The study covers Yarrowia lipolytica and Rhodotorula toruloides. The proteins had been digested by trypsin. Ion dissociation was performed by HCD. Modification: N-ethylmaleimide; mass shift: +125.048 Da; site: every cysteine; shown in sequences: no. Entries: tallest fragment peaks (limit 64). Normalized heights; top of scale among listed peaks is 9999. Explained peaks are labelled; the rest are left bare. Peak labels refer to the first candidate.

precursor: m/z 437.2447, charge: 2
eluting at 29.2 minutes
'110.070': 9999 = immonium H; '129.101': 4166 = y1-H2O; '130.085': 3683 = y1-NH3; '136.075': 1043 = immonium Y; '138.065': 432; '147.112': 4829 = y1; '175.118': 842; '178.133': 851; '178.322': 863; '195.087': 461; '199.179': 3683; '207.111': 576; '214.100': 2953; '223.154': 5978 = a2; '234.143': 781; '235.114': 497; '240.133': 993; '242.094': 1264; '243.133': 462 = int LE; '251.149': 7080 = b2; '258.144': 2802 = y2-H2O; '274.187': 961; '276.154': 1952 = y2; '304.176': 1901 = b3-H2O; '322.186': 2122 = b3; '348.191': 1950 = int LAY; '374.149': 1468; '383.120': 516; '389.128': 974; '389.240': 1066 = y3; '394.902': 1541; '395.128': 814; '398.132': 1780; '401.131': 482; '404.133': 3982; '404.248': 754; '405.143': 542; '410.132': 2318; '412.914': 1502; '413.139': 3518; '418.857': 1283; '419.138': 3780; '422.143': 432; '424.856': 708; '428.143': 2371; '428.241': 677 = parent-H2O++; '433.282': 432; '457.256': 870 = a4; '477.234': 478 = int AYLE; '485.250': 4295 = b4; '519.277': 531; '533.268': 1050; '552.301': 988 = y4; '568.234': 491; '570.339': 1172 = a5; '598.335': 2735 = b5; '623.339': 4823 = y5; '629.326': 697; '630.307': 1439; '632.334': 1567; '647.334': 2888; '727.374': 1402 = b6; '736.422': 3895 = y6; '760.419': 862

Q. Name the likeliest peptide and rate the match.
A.
1) HLAYLEK | high, 99%

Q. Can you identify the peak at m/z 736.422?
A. m/z 736.422, ion y6, the last 6 residues (LAYLEK), charge 1+.